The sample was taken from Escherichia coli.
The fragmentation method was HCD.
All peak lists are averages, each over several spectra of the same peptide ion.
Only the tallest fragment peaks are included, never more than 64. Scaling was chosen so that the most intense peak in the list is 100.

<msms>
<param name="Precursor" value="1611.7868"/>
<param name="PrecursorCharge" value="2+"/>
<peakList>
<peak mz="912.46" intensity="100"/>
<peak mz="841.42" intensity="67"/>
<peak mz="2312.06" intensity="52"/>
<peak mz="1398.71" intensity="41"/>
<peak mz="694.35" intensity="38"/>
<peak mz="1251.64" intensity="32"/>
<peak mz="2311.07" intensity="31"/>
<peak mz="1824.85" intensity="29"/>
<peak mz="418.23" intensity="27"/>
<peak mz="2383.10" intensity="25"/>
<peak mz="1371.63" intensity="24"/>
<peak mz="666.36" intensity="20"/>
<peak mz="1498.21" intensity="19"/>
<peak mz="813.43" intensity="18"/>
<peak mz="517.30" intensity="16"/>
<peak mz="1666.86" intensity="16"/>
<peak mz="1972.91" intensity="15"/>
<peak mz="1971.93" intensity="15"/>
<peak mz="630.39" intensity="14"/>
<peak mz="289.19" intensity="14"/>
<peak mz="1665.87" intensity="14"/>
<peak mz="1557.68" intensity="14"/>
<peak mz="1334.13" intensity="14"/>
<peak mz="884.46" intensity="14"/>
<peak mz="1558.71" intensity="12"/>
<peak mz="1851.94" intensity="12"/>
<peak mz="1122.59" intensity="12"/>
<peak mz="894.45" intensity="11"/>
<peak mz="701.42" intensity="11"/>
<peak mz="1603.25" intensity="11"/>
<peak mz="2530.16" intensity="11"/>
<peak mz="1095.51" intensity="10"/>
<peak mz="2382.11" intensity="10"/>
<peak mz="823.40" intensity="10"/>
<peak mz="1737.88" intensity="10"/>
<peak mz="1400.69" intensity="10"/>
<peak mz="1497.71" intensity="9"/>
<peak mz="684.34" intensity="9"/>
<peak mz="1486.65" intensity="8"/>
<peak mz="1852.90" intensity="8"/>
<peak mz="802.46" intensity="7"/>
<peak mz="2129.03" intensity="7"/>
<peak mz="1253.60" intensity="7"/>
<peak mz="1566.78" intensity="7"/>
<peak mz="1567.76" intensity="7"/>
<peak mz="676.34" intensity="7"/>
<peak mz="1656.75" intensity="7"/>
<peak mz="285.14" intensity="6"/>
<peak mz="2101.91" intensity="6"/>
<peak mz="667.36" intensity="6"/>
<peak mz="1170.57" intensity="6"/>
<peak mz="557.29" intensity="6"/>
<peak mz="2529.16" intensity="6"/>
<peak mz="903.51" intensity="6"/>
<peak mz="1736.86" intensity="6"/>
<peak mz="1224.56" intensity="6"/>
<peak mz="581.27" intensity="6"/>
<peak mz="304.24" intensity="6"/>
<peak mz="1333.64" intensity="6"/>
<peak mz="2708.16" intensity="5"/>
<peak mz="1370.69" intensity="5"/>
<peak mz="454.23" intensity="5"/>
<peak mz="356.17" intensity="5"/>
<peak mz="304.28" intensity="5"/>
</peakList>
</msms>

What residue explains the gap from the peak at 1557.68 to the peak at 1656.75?
The observed gap, 99.07, agrees with the residue mass of valine (V), 99.07.

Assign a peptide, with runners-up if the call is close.
LDGASLHFAPLEFPAVADFE[+31.9898]C[+57.0215]TTALVEAAK
Confidence: high, 99%
Could also be: none found

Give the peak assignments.
289.19 -> y3 | 418.23 -> y4 | 517.30 -> y5 | 630.39 -> y6 | 701.42 -> y7 | 802.46 -> y8 | 903.51 -> y9 | 1224.56 -> y11 | 1371.63 -> y12 | 1486.65 -> y13 | 1557.68 -> y14 | 1656.75 -> y15 | 1824.85 -> y17 | 1971.93 -> y18 | 2311.07 -> y21 | 2382.11 -> y22 | 2529.16 -> y23 | 1333.64 -> y24++ | 1497.71 -> y28++ | 557.29 -> b6 | 694.35 -> b7 | 841.42 -> b8 | 912.46 -> b9 | 1122.59 -> b11 | 1251.64 -> b12 | 1398.71 -> b13 | 1566.78 -> b15 | 1665.87 -> b16 | 1736.86 -> b17 | 1851.94 -> b18 | 676.34 -> b7-H2O | 823.40 -> b8-H2O | 894.45 -> b9-H2O | 666.36 -> a7 | 813.43 -> a8 | 884.46 -> a9 | 1370.69 -> a13 | 1603.25 -> precursor-NH3++ | 285.14 -> HF internal | 356.17 -> HFA internal | 454.23 -> PAVAD internal | 667.36 -> a7 isotope | 1334.13 -> y24++ isotope | 1498.21 -> y28++ isotope | 1558.71 -> y14 isotope | 1567.76 -> b15 isotope | 1666.86 -> b16 isotope | 1737.88 -> b17 isotope | 1972.91 -> y18 isotope | 2312.06 -> y21 isotope | 2383.10 -> y22 isotope | 2530.16 -> y23 isotope

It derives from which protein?
Uridine phosphorylase (udp, P12758), residues 116 to 145.

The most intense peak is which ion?
m/z 912.46 is due to b9, that is, the first 9 residues (LDGASLHFA), charge 1+.